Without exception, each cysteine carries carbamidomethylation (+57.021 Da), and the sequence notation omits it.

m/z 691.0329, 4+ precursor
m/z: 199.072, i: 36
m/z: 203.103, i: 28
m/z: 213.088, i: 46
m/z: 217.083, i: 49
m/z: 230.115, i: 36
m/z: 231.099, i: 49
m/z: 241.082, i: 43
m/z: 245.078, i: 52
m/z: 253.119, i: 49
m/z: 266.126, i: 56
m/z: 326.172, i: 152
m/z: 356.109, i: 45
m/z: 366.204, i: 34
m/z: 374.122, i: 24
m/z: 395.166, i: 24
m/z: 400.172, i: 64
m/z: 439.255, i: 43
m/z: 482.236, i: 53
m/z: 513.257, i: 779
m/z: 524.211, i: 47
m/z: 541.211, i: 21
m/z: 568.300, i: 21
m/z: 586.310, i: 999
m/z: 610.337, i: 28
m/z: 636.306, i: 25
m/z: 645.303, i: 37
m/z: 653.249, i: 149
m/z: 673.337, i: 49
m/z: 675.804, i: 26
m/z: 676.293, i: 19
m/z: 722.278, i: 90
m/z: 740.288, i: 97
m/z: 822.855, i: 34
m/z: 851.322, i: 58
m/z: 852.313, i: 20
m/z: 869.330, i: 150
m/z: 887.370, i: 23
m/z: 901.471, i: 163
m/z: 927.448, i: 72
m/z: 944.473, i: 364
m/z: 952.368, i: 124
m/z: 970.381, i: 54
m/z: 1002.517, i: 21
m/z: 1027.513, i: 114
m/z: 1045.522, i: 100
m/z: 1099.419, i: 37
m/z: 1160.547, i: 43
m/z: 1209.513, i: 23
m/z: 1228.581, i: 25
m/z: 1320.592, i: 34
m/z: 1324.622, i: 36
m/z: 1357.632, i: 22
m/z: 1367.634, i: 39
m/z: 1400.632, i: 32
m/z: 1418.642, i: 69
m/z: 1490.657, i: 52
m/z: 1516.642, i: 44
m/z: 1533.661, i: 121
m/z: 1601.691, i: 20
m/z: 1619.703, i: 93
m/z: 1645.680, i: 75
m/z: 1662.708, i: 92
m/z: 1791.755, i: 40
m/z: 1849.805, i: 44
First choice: HQEEESETEEDEEDTPGHK[Carbamyl]SGYR (fair, 80%)
Measured neutral mass: 2760.102 Da
What each peak is: [(482.236, "y4"), (944.473, "y8"), (1045.522, "y9"), (1160.547, "y10"), (645.303, "y11++"), (1418.642, "y12"), (1533.661, "y13"), (1662.708, "y14"), (1791.755, "y15"), (266.126, "b2"), (395.166, "b3"), (524.211, "b4"), (653.249, "b5"), (740.288, "b6"), (869.330, "b7"), (970.381, "b8"), (1099.419, "b9"), (636.306, "y5-NH3"), (927.448, "y8-NH3"), (1027.513, "y9-H2O"), (1400.632, "y12-H2O"), (1516.642, "y13-NH3"), (1645.680, "y14-NH3"), (822.855, "y14-H2O++"), (887.370, "y15-H2O++"), (722.278, "b6-H2O"), (851.322, "b7-H2O"), (952.368, "b8-H2O"), (541.211, "b9-H2O++"), (199.072, "internal ES-H2O"), (203.103, "internal ET-CO"), (213.088, "internal ET-H2O"), (217.083, "internal ES"), (231.099, "internal ET"), (245.078, "internal ED"), (356.109, "internal EED-H2O"), (374.122, "internal EED")]

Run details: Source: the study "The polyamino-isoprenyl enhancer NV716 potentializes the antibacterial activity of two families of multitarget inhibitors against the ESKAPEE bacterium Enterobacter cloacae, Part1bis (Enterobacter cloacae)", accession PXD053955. Organism of origin: Enterobacter cloacae. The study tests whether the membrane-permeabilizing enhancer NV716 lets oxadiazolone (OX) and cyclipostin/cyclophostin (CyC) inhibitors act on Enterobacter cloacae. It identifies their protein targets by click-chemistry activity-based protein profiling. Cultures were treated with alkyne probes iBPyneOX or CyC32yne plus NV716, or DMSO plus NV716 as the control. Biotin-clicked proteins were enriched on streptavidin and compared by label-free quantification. Digestion: trypsin. Tandem mass spectra were obtained on Q Exactive Plus. Note that fragments of known charge are reported as if singly charged.